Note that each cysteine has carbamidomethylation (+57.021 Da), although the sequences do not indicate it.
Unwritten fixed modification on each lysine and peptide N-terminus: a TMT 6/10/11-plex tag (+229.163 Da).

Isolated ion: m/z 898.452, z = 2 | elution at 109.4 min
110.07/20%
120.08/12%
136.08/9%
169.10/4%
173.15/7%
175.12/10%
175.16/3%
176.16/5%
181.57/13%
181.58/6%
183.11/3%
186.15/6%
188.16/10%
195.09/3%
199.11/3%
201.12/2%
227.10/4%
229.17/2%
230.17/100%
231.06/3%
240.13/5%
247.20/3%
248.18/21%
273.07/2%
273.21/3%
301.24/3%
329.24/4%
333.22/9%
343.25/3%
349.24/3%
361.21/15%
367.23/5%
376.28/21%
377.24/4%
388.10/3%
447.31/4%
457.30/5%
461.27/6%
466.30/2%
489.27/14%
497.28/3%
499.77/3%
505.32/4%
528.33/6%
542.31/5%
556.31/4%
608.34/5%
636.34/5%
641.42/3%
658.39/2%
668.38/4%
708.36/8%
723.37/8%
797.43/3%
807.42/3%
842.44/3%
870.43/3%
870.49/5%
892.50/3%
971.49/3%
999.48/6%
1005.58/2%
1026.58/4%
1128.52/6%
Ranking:
#1 MQFSFEEYEK: 99%
Modifications: only the fixed ones | Calculated monoisotopic mass: 1794.8904 Da | Intensity explained: 51% | Bond coverage: 9 of 9 | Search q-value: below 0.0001 | Protein match: IQ motif and SEC7 domain-containing protein 2 (Iqsec2, Q5DU25) | Protein positions: 380-389 | Residues whose order the peaks leave open: none
Ions assigned:
cleaved tag	230.17
y1	376.28
b1	361.21
b2	489.27
imm F	120.08
a1	333.22
imm Y	136.08
b4	723.37
a2	461.27
b7	1128.52
b6	999.48
a3	608.34
b3	636.34
y3	668.38
y2	505.32
y4	797.43
a5	842.44
b5	870.43
a6	971.49

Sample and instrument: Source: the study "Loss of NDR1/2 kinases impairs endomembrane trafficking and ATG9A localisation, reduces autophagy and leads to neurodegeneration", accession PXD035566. Sampled organism(s): Mus musculus. Sample details: strain: C57BL/6J background; material: hippocampus; time: postnatal day 20; extract: total proteome (phospho-enrichment flow-through), high-pH reversed-phase fraction; tmt mix: 5 control and 5 Ndr1/2 double knockout hippocampi; fraction: high-pH fraction 4. The proteins had been digested by trypsin. Setup: Orbitrap Eclipse, HCD.